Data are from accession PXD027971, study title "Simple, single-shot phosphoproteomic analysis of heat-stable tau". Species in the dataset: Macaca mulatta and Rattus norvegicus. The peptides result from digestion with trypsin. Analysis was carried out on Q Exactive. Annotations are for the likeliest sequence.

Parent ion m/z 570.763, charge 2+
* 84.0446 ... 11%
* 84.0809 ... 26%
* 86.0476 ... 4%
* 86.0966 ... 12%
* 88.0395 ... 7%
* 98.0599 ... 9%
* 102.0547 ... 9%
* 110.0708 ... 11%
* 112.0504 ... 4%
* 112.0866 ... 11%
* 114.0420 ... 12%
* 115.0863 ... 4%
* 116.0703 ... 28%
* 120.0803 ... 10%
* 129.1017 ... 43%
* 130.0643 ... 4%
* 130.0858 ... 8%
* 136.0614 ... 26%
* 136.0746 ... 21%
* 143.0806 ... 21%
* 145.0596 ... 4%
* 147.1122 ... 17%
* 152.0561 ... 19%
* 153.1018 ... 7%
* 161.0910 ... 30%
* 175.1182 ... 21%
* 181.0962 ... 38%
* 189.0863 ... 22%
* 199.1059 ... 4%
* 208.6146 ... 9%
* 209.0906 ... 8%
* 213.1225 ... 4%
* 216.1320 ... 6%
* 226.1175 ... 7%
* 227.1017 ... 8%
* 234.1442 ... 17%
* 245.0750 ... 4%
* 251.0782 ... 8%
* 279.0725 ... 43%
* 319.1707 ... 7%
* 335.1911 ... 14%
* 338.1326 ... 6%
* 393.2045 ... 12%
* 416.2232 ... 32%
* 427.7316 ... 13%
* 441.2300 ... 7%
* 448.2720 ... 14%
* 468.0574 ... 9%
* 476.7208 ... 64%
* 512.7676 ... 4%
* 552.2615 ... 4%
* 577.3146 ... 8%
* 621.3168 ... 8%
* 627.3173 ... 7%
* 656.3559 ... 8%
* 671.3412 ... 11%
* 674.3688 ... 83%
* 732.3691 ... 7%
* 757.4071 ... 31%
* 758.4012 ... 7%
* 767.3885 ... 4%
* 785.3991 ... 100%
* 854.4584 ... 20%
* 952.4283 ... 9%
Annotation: immonium E-18 84.0446 | immonium K-17 84.0809 | immonium L/I 86.0966 | immonium E 102.0547 | y1-18 129.1017 | y1-17 130.0858 | y1 147.1122 | a2 161.0910 | b2 189.0863 | y2-18 216.1320 | y2 234.1442 | y3 335.1911 | y8-98(2+) 427.7316 | internal PELT 441.2300 | y4 448.2720 | y8(2+) 476.7208 | y5 577.3146 | y6-18 656.3559 | y6 674.3688 | y7-98 757.4071 | y8-98 854.4584 | y8 952.4283
Possible sequences:
#1 STPT(+79.97)PELTSK | 0.99
Modifications: phosphorylation on T4
Chemical formula: C45H78N11O21P
Calculated mass: 1139.5111 Da
Explained intensity: 45%
Observed mass: 1139.511 Da